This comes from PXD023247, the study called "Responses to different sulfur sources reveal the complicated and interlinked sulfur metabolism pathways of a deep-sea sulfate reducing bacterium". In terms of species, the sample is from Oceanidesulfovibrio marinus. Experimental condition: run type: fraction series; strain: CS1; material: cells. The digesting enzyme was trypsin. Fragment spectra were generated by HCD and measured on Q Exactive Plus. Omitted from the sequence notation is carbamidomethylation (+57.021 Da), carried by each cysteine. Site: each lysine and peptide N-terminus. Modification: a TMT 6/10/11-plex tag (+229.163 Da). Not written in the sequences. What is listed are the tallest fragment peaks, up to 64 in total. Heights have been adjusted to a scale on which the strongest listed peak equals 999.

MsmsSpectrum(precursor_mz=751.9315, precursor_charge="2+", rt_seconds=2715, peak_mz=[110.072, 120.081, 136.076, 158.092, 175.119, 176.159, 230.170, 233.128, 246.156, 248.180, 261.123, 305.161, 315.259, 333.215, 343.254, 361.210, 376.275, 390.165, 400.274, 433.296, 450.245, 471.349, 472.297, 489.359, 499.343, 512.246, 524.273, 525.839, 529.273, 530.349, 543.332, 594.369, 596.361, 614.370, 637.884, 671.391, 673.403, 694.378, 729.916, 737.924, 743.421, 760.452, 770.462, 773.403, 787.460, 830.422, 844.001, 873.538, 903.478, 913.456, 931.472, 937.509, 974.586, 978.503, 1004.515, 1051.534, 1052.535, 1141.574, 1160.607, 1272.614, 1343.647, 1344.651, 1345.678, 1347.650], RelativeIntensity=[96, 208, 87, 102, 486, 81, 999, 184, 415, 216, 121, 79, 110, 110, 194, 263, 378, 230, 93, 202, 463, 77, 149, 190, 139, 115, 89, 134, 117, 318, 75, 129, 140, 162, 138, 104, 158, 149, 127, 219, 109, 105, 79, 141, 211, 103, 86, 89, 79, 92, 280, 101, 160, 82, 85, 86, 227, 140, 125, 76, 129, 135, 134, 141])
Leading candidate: LGVFNLTPGEAR [high]
Calculated monoisotopic mass: 1501.8456 Da
Bond coverage: 8 of 11
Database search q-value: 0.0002
Residues whose order the peaks leave open: F4-N5, P8-E10
Peak assignments:
120.08 → immonium F
158.09 → y1-NH3
175.12 → y1
230.17 → cleaved tag
246.16 → y2
315.26 → a1
343.25 → b1
400.27 → b2
471.35 → a3
499.34 → b3
512.25 → y5-NH3
529.27 → y5
743.42 → precursor-NH3(2+)
760.45 → b5
873.54 → b6
974.59 → b7
1004.52 → y9
1160.61 → y11
Probably co-isolated: IEWDGTPYEIVEASHYKPGK [z=4] - y1 376.28, y2 433.30, b2 472.30, y3 530.35, b4 773.40, b5 830.42, b6 931.47